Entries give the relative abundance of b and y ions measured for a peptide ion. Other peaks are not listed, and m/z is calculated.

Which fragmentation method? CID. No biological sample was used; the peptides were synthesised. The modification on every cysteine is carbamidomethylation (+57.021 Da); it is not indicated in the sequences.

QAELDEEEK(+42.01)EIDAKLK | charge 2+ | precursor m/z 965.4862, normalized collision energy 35
> 329.146:80 [b3]
> 388.292:150 [y3]
> 442.230:50 [b4]
> 459.329:869 [y4]
> 493.798:30 [y8²⁺]
> 557.257:110 [b5]
> 558.319:80 [y9²⁺]
> 574.356:549 [y5]
> 622.270:40 [b10²⁺]
> 622.840:40 [y10²⁺]
> 678.812:110 [b11²⁺]
> 686.299:70 [b6]
> 687.440:999 [y6]
> 736.325:20 [b12²⁺]
> 744.875:220 [y12²⁺]
> 771.844:20 [b13²⁺]
> 801.417:460 [y13²⁺]
> 815.342:90 [b7]
> 816.483:430 [y7]
> 835.891:70 [b14²⁺]
> 865.938:529 [y14²⁺]
> 892.433:380 [b15²⁺]
> 901.457:270 [y15²⁺]
> 944.384:210 [b8]
> 986.588:460 [y8]
> 1114.490:100 [b9]
> 1115.631:539 [y9]
> 1243.532:130 [b10]
> 1244.673:490 [y10]
> 1356.617:280 [b11]
> 1373.716:539 [y11]
> 1471.643:250 [b12]
> 1488.743:330 [y12]
> 1542.681:100 [b13]
> 1601.827:100 [y13]
> 1670.776:50 [b14]
> 1730.870:50 [y14]
> 1783.860:50 [b15]

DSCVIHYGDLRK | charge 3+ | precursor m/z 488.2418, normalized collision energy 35
> 203.066:70 [b2]
> 208.653:30 [y3²⁺]
> 363.097:50 [b3]
> 376.208:40 [y6²⁺]
> 416.298:100 [y3]
> 444.738:140 [y7²⁺]
> 462.165:50 [b4]
> 466.700:20 [b8²⁺]
> 501.280:410 [y8²⁺]
> 531.325:20 [y4]
> 550.814:400 [y9²⁺]
> 588.346:30 [y5]
> 630.830:999 [y10²⁺]
> 658.806:30 [b11²⁺]
> 674.346:40 [y11²⁺]
> 712.308:10 [b6]
> 751.410:50 [y6]

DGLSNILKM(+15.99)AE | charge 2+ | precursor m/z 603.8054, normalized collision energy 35
> 219.098:80 [y2]
> 286.140:40 [b3]
> 366.133:90 [y3]
> 373.172:40 [b4]
> 421.243:10 [b8²⁺]
> 461.239:20 [y8²⁺]
> 487.215:40 [b5]
> 494.228:280 [y4]
> 494.760:999 [b9²⁺]
> 517.781:20 [y9²⁺]
> 530.279:380 [b10²⁺]
> 546.292:50 [y10²⁺]
> 607.312:240 [y5]
> 713.383:220 [b7]
> 720.396:110 [y6]
> 834.439:100 [y7]
> 841.478:140 [b8]
> 921.471:160 [y8]
> 988.513:240 [b9]
> 1059.550:260 [b10]

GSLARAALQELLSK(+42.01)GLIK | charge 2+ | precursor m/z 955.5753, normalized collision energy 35
> 329.182:10 [b4]
> 373.281:70 [y3]
> 430.302:250 [y4]
> 434.754:20 [b9²⁺]
> 485.283:130 [b5]
> 499.275:70 [b10²⁺]
> 556.320:140 [b6]
> 585.858:50 [y10²⁺]
> 600.408:200 [y5]
> 612.359:40 [b12²⁺]
> 627.357:160 [b7]
> 642.400:40 [y11²⁺]
> 655.875:70 [b13²⁺]
> 677.919:90 [y12²⁺]
> 687.440:639 [y6]
> 713.437:210 [y13²⁺]
> 740.441:360 [b8]
> 769.438:440 [b15²⁺]
> 791.488:80 [y14²⁺]
> 800.524:270 [y7]
> 825.981:200 [b16²⁺]
> 827.007:220 [y15²⁺]
> 868.500:310 [b9]
> 882.523:150 [b17²⁺]
> 883.549:80 [y16²⁺]
> 913.608:420 [y8]
> 927.065:70 [y17²⁺]
> 997.543:529 [b10]
> 1042.651:190 [y9]
> 1110.627:440 [b11]
> 1170.709:130 [y10]
> 1223.711:999 [b12]
> 1283.793:150 [y11]
> 1310.743:410 [b13]
> 1354.830:110 [y12]
> 1425.868:130 [y13]
> 1480.848:410 [b14]
> 1537.870:140 [b15]
> 1650.954:370 [b16]
> 1653.006:90 [y15]
> 1764.038:150 [b17]
> 1766.090:70 [y16]

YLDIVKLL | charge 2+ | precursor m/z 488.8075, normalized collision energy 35
> 245.186:80 [y2]
> 277.155:360 [b2]
> 373.281:110 [y3]
> 392.182:250 [b3]
> 423.260:80 [b7²⁺]
> 472.349:240 [y4]
> 505.266:70 [b4]
> 585.433:290 [y5]
> 604.334:110 [b5]
> 700.460:999 [y6]
> 732.429:100 [b6]
> 813.544:50 [y7]
> 845.513:260 [b7]

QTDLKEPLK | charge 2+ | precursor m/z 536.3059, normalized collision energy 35
> 357.250:571 [y3]
> 364.239:285 [y6²⁺]
> 458.225:285 [b4]
> 463.253:285 [b8²⁺]
> 486.292:999 [y4]
> 614.387:285 [y5]
> 727.471:143 [y6]
> 842.498:285 [y7]

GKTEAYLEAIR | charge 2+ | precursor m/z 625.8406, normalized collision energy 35
> 244.129:16 [b5²⁺]
> 288.203:140 [y2]
> 359.240:265 [y3]
> 382.203:31 [b7²⁺]
> 382.719:47 [y6²⁺]
> 416.214:250 [b4]
> 446.724:219 [b8²⁺]
> 482.759:406 [y8²⁺]
> 487.251:827 [b5]
> 488.283:343 [y4]
> 533.282:47 [y9²⁺]
> 538.785:172 [b10²⁺]
> 597.330:156 [y10²⁺]
> 601.367:125 [y5]
> 650.314:94 [b6]
> 764.430:624 [y6]
> 835.467:140 [y7]
> 892.441:999 [b8]
> 963.478:359 [b9]
> 964.510:234 [y8]